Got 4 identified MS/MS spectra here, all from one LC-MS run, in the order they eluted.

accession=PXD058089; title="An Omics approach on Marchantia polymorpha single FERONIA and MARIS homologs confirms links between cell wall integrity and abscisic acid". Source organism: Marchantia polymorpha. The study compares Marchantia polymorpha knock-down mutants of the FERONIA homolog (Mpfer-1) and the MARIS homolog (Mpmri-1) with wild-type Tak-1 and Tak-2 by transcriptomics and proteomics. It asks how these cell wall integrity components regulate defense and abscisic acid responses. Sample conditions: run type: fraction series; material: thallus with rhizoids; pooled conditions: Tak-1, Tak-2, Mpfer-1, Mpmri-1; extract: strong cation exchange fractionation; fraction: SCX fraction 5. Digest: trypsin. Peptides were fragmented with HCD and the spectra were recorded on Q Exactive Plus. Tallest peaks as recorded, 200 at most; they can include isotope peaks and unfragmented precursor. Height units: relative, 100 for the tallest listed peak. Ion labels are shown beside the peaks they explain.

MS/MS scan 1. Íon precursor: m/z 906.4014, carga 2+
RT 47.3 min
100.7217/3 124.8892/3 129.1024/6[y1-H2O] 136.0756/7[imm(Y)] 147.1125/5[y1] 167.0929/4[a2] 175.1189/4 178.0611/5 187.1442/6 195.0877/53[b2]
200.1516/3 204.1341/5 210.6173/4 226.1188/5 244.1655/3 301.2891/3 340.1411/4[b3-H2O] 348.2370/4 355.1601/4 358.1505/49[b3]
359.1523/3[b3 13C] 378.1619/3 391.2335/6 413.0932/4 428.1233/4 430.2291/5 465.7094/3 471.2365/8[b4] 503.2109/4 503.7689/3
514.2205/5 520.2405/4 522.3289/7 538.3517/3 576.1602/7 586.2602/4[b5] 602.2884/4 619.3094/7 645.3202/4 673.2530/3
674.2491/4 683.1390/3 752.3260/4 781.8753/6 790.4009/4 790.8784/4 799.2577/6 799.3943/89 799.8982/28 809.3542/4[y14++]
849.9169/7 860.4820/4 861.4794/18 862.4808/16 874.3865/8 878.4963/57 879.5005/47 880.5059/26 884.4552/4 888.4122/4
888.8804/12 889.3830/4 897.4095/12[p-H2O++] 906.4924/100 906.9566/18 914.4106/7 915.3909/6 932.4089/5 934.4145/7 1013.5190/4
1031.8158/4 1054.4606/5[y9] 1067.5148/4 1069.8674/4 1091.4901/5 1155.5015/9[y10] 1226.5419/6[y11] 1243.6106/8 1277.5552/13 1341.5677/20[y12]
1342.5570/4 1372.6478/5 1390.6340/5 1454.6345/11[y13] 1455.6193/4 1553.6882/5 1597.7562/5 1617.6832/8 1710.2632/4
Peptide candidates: {"GHYLN[Deamidated]ATAGTC[Carbamidomethyl]EEM[Oxidation]LK": 0.90}
Molecular formula: C75H118N20O28S2
Cleavages seen: 7 of 15
Measured neutral mass: 1810.788 Da

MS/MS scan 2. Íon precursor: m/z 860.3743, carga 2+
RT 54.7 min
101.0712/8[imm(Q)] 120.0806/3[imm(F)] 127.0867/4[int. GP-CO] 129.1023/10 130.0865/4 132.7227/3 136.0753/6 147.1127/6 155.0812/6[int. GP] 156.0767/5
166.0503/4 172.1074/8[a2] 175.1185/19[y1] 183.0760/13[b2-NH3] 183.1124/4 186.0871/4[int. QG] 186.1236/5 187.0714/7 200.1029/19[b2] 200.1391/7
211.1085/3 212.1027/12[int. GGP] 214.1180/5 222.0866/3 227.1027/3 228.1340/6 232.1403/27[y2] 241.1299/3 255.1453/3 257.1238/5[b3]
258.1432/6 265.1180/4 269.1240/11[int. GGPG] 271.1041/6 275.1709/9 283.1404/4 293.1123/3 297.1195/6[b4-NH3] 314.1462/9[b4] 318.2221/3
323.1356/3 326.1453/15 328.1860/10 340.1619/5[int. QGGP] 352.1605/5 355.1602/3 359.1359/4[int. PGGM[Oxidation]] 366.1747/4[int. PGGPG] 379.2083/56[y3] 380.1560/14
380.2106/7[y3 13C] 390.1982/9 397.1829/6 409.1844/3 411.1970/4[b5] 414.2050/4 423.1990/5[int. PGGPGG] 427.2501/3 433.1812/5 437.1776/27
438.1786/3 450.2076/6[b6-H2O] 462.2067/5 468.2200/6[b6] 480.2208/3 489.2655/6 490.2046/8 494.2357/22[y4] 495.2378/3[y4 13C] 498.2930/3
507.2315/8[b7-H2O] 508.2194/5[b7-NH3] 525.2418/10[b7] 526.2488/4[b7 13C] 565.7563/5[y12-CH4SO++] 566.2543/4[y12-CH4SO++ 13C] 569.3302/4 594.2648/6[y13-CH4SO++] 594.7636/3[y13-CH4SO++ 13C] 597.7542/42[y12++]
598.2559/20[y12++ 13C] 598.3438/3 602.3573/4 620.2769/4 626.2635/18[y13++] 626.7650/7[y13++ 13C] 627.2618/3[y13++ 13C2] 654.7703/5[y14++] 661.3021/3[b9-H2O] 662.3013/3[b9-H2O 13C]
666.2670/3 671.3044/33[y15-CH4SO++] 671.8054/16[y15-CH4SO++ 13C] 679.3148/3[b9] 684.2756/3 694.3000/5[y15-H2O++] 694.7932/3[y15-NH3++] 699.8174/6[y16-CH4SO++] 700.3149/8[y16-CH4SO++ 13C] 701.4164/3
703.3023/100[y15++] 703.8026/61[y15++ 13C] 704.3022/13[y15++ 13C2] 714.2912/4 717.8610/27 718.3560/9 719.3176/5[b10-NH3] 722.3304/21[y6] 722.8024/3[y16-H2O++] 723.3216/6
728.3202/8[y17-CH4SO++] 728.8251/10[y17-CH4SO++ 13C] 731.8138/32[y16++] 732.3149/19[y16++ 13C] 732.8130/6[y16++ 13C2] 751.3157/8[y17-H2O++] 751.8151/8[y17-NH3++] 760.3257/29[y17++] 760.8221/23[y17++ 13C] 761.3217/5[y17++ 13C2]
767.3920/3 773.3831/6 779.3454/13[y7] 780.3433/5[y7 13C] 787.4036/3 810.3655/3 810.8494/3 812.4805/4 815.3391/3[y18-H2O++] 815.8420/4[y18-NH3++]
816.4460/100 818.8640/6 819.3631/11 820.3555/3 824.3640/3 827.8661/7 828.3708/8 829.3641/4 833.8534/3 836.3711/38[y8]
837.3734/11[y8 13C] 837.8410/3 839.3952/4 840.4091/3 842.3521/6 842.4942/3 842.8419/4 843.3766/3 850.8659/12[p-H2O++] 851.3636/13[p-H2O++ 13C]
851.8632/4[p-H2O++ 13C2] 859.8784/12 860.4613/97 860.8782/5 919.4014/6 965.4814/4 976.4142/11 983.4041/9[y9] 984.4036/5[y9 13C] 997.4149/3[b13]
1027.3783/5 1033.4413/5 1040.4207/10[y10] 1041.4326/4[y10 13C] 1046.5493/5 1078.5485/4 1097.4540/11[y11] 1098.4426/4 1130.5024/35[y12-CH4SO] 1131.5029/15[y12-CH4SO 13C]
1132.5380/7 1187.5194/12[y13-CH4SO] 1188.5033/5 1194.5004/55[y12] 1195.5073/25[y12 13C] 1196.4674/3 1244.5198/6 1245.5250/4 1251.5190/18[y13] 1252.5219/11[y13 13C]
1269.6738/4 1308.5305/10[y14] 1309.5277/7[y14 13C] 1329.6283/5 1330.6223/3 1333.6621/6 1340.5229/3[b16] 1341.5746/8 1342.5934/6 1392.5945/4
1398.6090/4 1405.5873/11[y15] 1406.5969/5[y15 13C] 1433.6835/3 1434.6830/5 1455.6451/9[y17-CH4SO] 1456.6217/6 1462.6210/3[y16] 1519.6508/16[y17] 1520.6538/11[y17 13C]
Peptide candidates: {"AQGGPGGPGGM[Oxidation]GGPMDFGR at M+1": 0.99}
Molecular formula: C70H107N23O24S2
Cleavages seen: 16 of 18
Measured neutral mass: 1718.734 Da (M+1 peak)

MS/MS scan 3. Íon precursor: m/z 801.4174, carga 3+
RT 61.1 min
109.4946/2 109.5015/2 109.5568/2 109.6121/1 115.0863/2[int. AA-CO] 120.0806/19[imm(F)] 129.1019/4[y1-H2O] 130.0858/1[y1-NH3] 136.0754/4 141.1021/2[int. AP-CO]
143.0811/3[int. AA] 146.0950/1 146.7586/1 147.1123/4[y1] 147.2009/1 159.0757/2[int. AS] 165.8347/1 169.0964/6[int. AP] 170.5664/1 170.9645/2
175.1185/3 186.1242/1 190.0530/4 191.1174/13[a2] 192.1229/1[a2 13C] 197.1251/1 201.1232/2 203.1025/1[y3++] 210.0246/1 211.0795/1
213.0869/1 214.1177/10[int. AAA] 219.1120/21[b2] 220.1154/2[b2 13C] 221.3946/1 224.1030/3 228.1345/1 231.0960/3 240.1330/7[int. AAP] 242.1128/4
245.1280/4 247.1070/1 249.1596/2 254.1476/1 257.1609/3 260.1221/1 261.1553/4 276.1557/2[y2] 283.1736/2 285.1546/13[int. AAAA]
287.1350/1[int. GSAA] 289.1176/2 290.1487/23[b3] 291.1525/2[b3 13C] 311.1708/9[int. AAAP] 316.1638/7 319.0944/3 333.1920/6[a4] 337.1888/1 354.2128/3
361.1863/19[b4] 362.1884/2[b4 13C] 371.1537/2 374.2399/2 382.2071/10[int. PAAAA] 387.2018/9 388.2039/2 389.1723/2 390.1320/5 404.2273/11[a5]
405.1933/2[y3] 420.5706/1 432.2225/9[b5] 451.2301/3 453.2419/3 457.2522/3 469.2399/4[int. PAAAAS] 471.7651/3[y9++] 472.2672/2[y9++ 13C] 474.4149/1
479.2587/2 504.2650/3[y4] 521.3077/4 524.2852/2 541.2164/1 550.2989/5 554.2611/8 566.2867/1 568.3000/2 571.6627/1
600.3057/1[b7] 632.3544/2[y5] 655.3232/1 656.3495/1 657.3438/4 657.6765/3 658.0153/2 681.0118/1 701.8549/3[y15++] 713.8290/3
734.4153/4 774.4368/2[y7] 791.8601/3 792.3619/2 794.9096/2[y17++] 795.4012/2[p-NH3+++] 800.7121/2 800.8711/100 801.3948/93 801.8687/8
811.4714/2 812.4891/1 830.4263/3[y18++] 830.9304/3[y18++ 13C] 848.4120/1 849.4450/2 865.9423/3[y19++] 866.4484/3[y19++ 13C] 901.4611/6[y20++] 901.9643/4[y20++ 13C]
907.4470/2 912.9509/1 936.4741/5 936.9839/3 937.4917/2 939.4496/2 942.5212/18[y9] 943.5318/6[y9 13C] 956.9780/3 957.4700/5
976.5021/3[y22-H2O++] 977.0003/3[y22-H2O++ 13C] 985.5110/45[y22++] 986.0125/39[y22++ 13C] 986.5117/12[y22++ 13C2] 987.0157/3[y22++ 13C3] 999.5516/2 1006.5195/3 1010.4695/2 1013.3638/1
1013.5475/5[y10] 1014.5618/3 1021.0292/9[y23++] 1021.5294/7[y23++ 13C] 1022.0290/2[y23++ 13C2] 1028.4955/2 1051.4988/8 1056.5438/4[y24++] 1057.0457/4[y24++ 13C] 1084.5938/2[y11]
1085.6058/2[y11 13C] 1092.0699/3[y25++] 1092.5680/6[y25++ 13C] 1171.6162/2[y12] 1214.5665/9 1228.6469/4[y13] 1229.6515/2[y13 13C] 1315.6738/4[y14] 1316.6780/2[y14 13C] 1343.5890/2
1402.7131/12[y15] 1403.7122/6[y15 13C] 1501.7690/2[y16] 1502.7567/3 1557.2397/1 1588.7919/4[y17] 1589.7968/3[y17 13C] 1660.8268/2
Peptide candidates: {"FAAAAPAAAASVSSGSAAPAAAKVEEK at M+1": 0.99}
Molecular formula: C104H169N29O36
Cleavages seen: 22 of 26
Measured neutral mass: 2401.230 Da (M+1 peak)

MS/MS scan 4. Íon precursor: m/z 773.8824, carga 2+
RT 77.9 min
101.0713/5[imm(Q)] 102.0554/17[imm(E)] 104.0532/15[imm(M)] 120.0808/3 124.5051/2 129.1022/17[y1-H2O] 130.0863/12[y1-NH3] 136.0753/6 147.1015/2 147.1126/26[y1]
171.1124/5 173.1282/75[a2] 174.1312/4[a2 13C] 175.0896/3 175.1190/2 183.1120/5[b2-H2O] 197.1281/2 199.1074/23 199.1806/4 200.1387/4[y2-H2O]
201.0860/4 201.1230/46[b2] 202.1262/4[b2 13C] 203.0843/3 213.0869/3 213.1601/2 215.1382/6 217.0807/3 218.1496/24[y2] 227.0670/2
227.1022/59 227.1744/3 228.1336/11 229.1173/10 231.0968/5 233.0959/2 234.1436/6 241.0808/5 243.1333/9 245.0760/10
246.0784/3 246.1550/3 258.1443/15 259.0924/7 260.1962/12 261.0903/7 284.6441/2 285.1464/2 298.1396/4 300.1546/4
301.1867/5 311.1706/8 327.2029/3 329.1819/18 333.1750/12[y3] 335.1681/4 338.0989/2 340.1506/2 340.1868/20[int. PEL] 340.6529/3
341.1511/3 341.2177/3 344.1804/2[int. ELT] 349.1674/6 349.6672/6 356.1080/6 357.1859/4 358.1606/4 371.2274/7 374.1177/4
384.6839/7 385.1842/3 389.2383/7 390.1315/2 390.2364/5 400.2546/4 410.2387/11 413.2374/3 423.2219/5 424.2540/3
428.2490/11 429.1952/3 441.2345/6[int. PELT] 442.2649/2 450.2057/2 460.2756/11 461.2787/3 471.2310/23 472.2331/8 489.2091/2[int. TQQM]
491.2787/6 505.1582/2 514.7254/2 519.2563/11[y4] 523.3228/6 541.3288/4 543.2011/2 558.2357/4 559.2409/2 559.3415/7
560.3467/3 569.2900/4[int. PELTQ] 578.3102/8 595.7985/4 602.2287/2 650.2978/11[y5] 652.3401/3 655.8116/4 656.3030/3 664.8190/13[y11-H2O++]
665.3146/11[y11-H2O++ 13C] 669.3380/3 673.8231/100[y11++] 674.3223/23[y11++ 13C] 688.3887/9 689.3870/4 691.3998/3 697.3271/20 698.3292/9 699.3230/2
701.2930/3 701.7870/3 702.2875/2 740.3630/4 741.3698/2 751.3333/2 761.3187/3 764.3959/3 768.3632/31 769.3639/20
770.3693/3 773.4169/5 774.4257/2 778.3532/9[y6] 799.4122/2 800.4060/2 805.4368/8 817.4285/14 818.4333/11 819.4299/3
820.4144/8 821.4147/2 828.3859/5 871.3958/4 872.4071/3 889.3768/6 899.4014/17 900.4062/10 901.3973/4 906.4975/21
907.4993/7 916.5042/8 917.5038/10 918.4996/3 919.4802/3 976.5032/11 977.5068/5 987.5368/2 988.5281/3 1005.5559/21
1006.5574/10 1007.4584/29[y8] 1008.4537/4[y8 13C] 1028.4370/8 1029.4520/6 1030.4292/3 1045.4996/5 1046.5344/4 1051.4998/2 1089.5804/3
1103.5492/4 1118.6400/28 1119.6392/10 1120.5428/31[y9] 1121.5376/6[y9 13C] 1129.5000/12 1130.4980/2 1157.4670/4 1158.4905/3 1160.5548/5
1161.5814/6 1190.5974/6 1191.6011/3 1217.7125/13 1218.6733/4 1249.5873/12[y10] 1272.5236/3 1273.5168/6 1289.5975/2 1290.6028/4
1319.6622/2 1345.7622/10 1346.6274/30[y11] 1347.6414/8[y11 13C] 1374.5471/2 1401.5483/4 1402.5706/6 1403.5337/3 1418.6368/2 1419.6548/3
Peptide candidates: {"TVPELTQQMWDAK": 0.99}
Molecular formula: C68H107N17O22S
Cleavages seen: 10 of 12
Measured neutral mass: 1545.750 Da